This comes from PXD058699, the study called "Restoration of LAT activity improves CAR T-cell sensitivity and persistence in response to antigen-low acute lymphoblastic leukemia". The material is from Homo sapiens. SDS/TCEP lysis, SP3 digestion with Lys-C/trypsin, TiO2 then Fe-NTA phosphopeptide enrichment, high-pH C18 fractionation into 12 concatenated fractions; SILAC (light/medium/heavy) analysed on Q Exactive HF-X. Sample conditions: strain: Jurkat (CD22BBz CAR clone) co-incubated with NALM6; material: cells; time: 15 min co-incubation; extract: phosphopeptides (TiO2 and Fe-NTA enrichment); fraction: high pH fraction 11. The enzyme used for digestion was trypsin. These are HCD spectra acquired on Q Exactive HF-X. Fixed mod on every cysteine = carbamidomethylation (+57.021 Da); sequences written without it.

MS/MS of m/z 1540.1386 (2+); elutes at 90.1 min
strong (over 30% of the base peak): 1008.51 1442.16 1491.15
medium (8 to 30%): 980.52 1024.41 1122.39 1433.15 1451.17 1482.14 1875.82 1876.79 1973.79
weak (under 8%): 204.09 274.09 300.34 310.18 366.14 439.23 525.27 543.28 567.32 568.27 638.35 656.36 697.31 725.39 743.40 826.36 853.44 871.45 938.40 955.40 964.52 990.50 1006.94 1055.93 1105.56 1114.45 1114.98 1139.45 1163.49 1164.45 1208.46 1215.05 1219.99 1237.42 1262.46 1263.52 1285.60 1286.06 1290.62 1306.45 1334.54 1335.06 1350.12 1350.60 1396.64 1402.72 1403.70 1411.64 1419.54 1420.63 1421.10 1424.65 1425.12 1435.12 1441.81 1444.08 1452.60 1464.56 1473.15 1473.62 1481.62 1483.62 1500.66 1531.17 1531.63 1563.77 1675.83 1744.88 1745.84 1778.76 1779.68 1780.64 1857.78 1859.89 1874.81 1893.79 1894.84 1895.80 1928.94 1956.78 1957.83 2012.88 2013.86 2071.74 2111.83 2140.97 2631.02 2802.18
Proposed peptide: ALEAASLSQHPPSLCIS(ph)DS(ph)EEEEEER(+6)
ID confidence: 0.99
Modifications: phosphorylation on S17, phosphorylation on S19 and a heavy SILAC label on R26 | Error: +3.8 ppm | Bond coverage: 16 of 25 | Protein match: Ribosomal RNA-processing protein 8 (RRP8, O43159) | Residues: 46-71 | Taxon: Homo sapiens | Order not fixed by the main ion series: A1-S6, P12-L14, C15-I16, E25-R26
Explained peaks:
310.18: y2+
439.23: y3+
568.27: y4+
697.31: y5+
826.36: y6+
955.40: y7+
1122.39: y8+
1237.42: y9+
2071.74: y16+
543.28: b6+
656.36: b7+
743.40: b8+
871.45: b9+
1008.51: b10+
1105.56: b11+
1402.72: b14+
1675.83: b16+
1024.41: y8-H3PO4+
1139.45: y9-H3PO4+
1306.45: y10-H3PO4+
1419.54: y11-H3PO4+
1779.68: y14-H3PO4+
1973.79: y16-H3PO4+
1055.93: y17-H3PO4++
1163.49: y19-H3PO4++
1219.99: y20-H3PO4++
1263.52: y21-H3PO4++
1334.54: y23-H3PO4++
525.27: b6-H2O+
638.35: b7-H2O+
725.39: b8-H2O+
853.44: b9-H2O+
990.50: b10-H2O+
1744.88: b17-H3PO4+
1859.89: b18-H3PO4+
980.52: a10+
1491.15: precursor-H3PO4++
1531.63: precursor-NH3++